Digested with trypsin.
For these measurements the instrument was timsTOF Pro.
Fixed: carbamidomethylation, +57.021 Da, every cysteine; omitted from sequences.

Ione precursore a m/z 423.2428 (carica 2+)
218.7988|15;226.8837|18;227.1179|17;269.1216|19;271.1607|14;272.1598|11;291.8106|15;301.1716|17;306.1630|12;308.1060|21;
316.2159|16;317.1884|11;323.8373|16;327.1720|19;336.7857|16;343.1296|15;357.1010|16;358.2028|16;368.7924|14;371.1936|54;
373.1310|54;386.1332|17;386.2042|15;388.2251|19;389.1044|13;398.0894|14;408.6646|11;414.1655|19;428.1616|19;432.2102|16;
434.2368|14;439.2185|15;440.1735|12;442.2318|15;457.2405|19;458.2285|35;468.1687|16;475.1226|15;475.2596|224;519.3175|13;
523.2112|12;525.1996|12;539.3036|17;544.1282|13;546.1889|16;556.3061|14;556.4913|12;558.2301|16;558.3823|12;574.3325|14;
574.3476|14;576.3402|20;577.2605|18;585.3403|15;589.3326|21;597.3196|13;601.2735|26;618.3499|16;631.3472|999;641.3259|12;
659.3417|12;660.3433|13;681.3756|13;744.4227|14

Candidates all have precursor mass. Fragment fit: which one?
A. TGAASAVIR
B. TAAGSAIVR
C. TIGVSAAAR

Select C (TIGVSAAAR).

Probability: 99%
Matched peaks:
mz,ion
317.1884,y3
388.2251,y4
475.2596,y5
574.3325,y6
631.3472,y7
744.4227,y8
272.1598,b3
371.1936,y4-NH3
457.2405,y5-H2O
458.2285,y5-NH3
556.3061,y6-H2O